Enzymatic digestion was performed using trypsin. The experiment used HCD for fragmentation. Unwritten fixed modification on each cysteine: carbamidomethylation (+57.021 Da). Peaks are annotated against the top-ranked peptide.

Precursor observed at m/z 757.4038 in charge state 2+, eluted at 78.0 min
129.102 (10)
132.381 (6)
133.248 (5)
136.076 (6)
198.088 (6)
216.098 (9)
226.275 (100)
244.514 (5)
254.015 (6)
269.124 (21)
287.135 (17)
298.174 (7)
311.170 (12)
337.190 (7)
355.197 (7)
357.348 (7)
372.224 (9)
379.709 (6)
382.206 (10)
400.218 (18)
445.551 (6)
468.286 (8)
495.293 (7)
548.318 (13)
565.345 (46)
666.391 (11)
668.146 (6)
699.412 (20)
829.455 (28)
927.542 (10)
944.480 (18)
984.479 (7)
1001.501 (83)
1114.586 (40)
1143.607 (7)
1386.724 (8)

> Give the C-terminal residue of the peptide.
The residue is arginine (R).

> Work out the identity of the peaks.
1001.501 -> y9 | 565.345 -> y5 | 1114.586 -> y10 | 829.455 -> y7 | 269.124 -> b4-H2O | 944.480 -> y8 | 400.218 -> b5 | 287.135 -> b4 | 548.318 -> y5-NH3 | 666.391 -> y6 | 382.206 -> b5-H2O | 216.098 -> b3 | 372.224 -> a5 | 984.479 -> y9-NH3 | 495.293 -> b6-H2O | 198.088 -> b3-H2O | 136.076 -> imm. Y

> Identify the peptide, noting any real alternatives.
GASALLGDYTPPPVR (99%)

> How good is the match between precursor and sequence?
The theoretical m/z is 757.4041, which gives an error of -0.4 ppm.